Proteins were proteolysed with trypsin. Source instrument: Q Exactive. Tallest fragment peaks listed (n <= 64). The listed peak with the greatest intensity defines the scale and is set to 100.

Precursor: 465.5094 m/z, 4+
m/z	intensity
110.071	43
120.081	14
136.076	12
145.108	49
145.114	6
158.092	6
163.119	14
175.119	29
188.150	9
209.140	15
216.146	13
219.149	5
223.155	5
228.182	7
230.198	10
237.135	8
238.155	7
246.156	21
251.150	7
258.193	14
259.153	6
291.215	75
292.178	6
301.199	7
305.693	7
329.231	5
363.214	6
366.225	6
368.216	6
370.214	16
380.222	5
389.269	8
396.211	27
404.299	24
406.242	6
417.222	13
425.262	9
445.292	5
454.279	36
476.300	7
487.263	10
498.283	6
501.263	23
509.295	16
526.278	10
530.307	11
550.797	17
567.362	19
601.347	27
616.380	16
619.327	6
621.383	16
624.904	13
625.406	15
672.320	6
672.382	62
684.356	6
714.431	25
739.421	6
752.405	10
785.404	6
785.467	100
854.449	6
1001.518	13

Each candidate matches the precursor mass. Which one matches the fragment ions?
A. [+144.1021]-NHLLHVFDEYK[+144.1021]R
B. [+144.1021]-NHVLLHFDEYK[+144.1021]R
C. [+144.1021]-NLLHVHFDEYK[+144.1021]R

The answer is A.

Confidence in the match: firm
Matched peaks: 175.119 is y1, 305.693 is y3++, 739.421 is y4, 370.214 is y4++, 854.449 is y5, 1001.518 is y6, 501.263 is y6++, 550.797 is y7++, 619.327 is y8++, 259.153 is b1, 396.211 is b2, 509.295 is b3, 380.222 is b5++, 417.222 is b9+++, 158.092 is y1-NH3, 368.216 is a2, 110.071 is Imm-H, 120.081 is Imm-F, 136.076 is Imm-Y, 145.108 is intact tag